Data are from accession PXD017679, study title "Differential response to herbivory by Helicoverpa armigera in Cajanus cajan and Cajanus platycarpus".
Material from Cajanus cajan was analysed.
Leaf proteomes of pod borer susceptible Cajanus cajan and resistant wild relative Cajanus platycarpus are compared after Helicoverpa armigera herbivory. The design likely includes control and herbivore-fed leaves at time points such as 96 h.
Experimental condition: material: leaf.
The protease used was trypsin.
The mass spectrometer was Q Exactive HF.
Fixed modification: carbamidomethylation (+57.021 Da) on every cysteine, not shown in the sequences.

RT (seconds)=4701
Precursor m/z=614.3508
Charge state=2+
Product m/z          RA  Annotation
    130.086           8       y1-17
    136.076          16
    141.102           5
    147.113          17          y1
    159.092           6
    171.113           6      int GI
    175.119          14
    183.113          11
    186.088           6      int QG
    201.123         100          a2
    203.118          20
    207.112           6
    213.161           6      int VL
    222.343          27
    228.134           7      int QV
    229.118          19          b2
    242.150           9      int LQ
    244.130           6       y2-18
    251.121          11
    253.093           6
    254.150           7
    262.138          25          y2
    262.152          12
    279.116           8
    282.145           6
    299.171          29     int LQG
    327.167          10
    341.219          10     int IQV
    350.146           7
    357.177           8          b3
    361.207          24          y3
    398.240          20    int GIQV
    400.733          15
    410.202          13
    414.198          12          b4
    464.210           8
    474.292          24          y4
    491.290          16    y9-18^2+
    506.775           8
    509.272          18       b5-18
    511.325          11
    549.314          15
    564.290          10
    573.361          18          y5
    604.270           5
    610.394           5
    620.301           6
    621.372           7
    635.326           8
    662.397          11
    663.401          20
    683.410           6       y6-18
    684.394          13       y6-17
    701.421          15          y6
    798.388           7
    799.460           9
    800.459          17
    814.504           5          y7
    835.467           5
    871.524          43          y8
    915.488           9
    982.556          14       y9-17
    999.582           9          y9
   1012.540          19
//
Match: DLQGIQVLVDK 99%
Mods: none
Formula: C54H94N14O18
Precursor mass error: -0.0 ppm
Explained intensity: 56%
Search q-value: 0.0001
Source protein: Protein TIC110, chloroplastic (KK1_005562, A0A151U0Y1)
Residues: 57-67
Measured neutral mass: 1226.687 Da